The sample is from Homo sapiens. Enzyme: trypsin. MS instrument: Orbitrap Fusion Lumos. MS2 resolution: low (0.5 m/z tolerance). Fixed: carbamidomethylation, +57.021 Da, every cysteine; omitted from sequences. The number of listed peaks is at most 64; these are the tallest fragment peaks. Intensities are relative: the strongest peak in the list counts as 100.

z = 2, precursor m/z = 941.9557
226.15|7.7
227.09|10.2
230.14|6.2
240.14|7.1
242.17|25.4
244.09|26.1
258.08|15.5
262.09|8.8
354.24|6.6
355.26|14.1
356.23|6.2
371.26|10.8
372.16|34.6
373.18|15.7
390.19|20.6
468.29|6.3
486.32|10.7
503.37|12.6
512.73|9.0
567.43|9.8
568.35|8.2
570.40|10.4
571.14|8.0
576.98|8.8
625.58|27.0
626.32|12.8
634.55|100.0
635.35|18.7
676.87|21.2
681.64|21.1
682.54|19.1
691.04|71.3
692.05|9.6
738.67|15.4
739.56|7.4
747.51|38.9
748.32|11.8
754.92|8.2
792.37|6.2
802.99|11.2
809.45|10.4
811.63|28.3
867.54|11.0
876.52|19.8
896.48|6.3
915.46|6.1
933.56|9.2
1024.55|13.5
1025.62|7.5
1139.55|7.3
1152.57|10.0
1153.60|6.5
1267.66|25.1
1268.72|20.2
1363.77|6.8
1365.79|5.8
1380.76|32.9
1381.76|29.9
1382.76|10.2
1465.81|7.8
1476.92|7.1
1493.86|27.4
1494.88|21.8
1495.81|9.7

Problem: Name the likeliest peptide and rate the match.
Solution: KPFGHNQSQQDILQEN [high]

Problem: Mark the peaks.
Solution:
b2	226.15
y2-H2O	244.09
y2	262.09
b3-H2O	355.26
y3-H2O	372.16
y3	390.19
y4-NH3	486.32
y4	503.37
b5	567.43
b10++	576.98
b11++	634.55
b12++	691.04
b13++	747.51
b7-NH3	792.37
b7	809.45
b14++	811.63
b8	896.48
b9	1024.55
b9 13C	1025.62
b10	1152.57
b10 13C	1153.60
b11	1267.66
b11 13C	1268.72
b12-NH3	1363.77
b12	1380.76
b12 13C	1381.76
a13	1465.81
b13-NH3	1476.92
b13	1493.86
b13 13C	1494.88